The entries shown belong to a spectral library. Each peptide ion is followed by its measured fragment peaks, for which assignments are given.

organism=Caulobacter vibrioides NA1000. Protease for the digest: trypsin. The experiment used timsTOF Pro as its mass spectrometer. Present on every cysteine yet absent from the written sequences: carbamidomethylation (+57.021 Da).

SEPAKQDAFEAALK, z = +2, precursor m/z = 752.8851
262.120=17
271.141=18
297.191=41
304.155=14
356.161=17
360.174=19
367.165=37 <b4-H2O>
375.164=24
385.167=21 <b4>
386.165=10
392.235=20
402.271=23 <y4>
413.177=13
434.235=21
436.214=12
444.184=15
479.729=21
493.309=15
505.741=20
512.749=13
521.275=14
546.308=21
552.249=22 <b10 2+>
552.298=27 <y10-NH3 2+>
562.222=14
574.282=19
583.372=20
587.253=14
587.779=29 <b11 2+>
592.256=12
606.269=24
606.290=17
615.827=11
623.787=26
624.273=23
631.797=20
637.350=16
638.283=24
639.310=151
641.306=47
641.325=44 <b6>
645.245=17
646.356=67
654.299=13
662.282=12
670.248=15
678.382=11 <y6>
684.276=12
686.307=11
686.693=14
689.031=24
690.391=17
692.414=18
700.404=20
700.786=14
717.683=25
721.285=17
730.286=26
738.375=21
743.888=12 <parent-H2O 2+>
754.704=25
755.364=14
757.363=17
771.390=50
805.414=15
809.451=12
855.435=11
864.457=16 <y8>
870.445=13
894.482=14
902.475=13
919.480=17
953.555=20
954.391=16
957.447=12 <b9-NH3>
992.502=66 <y9>
996.725=10
1028.479=44
1043.476=33
1049.539=13
1079.509=15
1085.552=12
1134.605=19
1135.548=10
1246.570=18
1264.601=15
1278.594=35
1288.632=15
1288.693=336 <y12>
1296.471=13
1503.690=44
1504.767=1000 <parent>
1505.795=560
Est. probability: 0.98